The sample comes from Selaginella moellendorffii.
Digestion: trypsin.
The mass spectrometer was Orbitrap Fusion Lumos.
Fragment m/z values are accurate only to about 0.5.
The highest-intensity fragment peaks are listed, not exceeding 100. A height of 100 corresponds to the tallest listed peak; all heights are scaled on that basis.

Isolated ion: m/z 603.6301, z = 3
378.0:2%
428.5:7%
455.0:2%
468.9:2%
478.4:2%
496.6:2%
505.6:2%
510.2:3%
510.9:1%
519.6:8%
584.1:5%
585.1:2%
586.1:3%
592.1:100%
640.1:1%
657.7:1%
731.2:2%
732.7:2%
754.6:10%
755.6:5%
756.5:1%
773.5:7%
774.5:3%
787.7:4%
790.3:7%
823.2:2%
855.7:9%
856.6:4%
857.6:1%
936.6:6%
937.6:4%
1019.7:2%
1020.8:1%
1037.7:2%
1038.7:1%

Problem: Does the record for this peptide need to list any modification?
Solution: No, none to report.

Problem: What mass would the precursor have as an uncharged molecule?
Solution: 1807.868 Da, obtained as 3 × (m/z − 1.00728).

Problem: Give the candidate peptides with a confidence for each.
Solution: ETDGKPYYTFEFLAK
Confidence in the match: 99%

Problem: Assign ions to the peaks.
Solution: 378.0 (y6++), 428.5 (y7++), 468.9 (b8-H2O++), 478.4 (y4), 510.2 (y8++), 732.7 (y12++), 754.6 (y6), 755.6 (y6 isotope), 773.5 (b7-H2O), 790.3 (y13++), 855.7 (y7), 856.6 (y7 isotope), 936.6 (b8-H2O), 937.6 (b8-H2O isotope), 1037.7 (b9-H2O), 1038.7 (b9-H2O isotope)